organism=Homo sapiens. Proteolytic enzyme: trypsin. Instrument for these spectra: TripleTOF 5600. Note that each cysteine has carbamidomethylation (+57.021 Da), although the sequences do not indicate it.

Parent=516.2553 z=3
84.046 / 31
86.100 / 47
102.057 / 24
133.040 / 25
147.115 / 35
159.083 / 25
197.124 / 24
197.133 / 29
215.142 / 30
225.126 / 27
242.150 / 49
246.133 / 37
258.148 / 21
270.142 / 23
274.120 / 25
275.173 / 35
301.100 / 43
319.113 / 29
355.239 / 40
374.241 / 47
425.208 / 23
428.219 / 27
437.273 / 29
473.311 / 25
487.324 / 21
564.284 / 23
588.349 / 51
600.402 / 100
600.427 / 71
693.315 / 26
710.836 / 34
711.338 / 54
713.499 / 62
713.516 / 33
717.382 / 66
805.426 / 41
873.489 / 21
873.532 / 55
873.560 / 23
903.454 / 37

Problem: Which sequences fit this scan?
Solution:
- EISDAQWEDVVQK | confident, 99%

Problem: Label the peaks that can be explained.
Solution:
717.382,y6+
374.241,y3+
903.454,y7+
147.115,y1+
275.173,y2+
215.142,a2+
225.126,b2-H2O+
473.311,y4+
102.057,a1+
258.148,y2-NH3+

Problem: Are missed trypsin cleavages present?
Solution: The peptide contains none.